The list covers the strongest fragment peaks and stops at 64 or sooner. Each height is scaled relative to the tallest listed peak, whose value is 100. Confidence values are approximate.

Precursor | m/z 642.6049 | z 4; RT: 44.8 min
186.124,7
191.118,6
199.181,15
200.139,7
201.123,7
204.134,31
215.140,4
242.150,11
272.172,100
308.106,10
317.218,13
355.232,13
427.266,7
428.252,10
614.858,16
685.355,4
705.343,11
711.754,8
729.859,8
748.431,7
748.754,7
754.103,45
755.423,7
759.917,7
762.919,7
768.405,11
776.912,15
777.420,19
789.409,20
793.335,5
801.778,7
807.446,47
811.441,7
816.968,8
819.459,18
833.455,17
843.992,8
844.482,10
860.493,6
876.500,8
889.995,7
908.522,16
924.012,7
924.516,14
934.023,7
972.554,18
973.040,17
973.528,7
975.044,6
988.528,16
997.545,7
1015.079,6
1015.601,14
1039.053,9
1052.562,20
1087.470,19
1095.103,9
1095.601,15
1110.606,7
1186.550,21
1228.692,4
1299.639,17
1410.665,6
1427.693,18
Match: no reliable match

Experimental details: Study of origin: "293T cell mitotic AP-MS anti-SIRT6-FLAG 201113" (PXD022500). The sample material stems from Homo sapiens. Sample conditions: strain: HEK293T; material: cells; treatment: paclitaxel (mitotic arrest); time: mitosis; medium: DMEM with 10% fetal bovine serum; extract: anti-FLAG immunoprecipitation, in-gel digest. Proteins were cut into peptides with trypsin. Instrument: Q Exactive HF (fragmentation by HCD).